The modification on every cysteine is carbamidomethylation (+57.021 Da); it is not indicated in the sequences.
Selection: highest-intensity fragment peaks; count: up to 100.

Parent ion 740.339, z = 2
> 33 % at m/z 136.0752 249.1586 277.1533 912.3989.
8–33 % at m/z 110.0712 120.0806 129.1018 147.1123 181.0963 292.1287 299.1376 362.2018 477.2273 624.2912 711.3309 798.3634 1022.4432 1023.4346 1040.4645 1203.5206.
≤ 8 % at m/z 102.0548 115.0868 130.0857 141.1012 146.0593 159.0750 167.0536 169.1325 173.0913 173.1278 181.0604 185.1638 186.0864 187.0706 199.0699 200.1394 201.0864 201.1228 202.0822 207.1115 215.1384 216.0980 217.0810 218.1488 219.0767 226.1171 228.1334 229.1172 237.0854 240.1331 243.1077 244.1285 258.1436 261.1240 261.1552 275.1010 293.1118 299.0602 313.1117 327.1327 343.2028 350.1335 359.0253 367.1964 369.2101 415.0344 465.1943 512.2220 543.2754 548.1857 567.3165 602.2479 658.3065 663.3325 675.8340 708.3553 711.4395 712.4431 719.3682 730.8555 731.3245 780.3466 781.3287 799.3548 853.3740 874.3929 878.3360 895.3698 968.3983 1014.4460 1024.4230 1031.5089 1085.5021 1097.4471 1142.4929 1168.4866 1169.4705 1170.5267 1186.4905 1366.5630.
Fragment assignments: y_1 = 147.1123, y_2 = 261.1552, y_3 = 362.2018, y_4 = 477.2273, y_5 = 624.2912, y_6 = 711.3309, y_7 = 798.3634, y_8 = 912.3989, y_9 = 1040.4645, y_10 = 1203.5206, b_2 = 277.1533, y_1-H2O = 129.1018, y_1-NH3 = 130.0857, y_2-NH3 = 244.1285, y_7-H2O = 780.3466, y_7-NH3 = 781.3287, y_8-NH3 = 895.3698, y_9-H2O = 1022.4432, y_9-NH3 = 1023.4346, y_9-NH3^2 = 512.2220, y_10-NH3 = 1186.4905, a_2 = 249.1586, prec-H2O^2 = 731.3245, DT-H2O internal = 199.0699, NS internal = 202.0822, TN internal = 216.0980, DT internal = 217.0810, QN internal = 243.1077, YQ internal = 292.1287, YY-CO internal = 299.1376, YY internal = 327.1327, SFD internal = 350.1335, imm F = 120.0806, imm Y = 136.0752
What it could be:
1. IYYQNSSFDTNK (confident, 99%)
Theoretical neutral mass: 1478.6678 Da
Intensity explained: 65%
Bond coverage: 10 of 11
Measured neutral mass: 1478.663 Da
Order taken from the database: I1-Y2

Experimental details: Enzymatic digestion was performed using trypsin. Mass spectrometer: Q Exactive Plus. Fragmentation method: HCD.